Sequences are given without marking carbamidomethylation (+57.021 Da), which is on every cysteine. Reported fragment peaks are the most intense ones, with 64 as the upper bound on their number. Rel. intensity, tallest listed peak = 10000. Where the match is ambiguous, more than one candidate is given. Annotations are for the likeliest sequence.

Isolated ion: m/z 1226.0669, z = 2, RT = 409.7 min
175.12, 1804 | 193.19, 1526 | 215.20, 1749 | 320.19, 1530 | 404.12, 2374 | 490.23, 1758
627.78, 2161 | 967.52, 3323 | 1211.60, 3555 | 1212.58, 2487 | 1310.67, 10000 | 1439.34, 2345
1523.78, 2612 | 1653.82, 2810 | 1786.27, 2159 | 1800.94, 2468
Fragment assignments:
  175.12 y1+ +R
  967.52 y8+
  1211.60 y10+ +ED
  1310.67 y11+ +V
  1523.78 y13+ +NV
  404.12 int. CNE
  490.23 int. FENV
Assignment: TFCNEFENVVEDFNFGTLIR
ID confidence: fairly high, 90%
Mods: only the fixed ones | Elemental formula: C110H159N27O35S | Error: -0.8 ppm | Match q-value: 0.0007 | From protein: Polysaccharide biosynthesis domain-containing protein (TRIADDRAFT_58731, B3S3I3) | Residues: 102-121

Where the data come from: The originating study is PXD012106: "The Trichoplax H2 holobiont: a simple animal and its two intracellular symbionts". organism=Trichoplax sp. H2. Sample details: material: whole animals. Cleaved with trypsin. Instrument = Q Exactive; fragmentation = HCD.